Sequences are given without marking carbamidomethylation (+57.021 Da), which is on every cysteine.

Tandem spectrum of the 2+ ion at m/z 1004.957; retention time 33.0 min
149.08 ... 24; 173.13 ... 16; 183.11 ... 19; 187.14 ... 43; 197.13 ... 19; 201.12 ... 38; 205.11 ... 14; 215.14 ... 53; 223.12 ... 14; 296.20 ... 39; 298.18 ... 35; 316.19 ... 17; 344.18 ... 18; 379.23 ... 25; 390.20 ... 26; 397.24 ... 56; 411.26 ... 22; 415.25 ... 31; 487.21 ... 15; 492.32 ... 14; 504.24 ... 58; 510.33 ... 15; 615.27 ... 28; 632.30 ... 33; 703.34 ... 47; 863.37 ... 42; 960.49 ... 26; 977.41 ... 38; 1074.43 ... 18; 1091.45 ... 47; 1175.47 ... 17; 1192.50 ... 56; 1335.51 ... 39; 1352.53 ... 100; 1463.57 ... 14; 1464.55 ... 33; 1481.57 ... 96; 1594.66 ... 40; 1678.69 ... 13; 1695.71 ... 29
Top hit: VTITLECTNNCAQNNEK
Probability correct: 0.99
Other candidates: n/a
Chemical formula: C79H133N25O32S2 | Monoisotopic mass: 2007.8990 Da | Explained intensity: 90% | Bond coverage: 13 of 16 | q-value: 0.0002 | Neutral mass: 2007.899 Da | Stretches of unproven order: V1-T2, N15-K17
Peak annotations:
m/z 173.13: a2
m/z 183.11: b2-H2O
m/z 187.14: TI-CO internal
m/z 197.13: TI-H2O internal
m/z 201.12: b2
m/z 215.14: TI internal
m/z 296.20: b3-H2O
m/z 298.18: TIT-H2O internal
m/z 316.19: TIT internal
m/z 344.18: TLE internal
m/z 390.20: y3
m/z 397.24: b4-H2O
m/z 415.25: b4
m/z 487.21: y4-NH3
m/z 504.24: y4
m/z 510.33: b5-H2O
m/z 615.27: y5-NH3
m/z 632.30: y5
m/z 703.34: y6
m/z 863.37: y7
m/z 977.41: y8
m/z 1074.43: y9-NH3
m/z 1091.45: y9
m/z 1175.47: y10-NH3
m/z 1192.50: y10
m/z 1335.51: y11-NH3
m/z 1352.53: y11
m/z 1463.57: y12-H2O
m/z 1464.55: y12-NH3
m/z 1481.57: y12
m/z 1594.66: y13
m/z 1678.69: y14-NH3
m/z 1695.71: y14

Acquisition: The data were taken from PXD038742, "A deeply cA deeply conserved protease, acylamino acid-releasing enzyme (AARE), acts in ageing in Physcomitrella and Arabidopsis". Sample conditions: organism: Physcomitrella patens. Digestion enzyme: trypsin. The mass spectrometer used for acquisition was Q Exactive.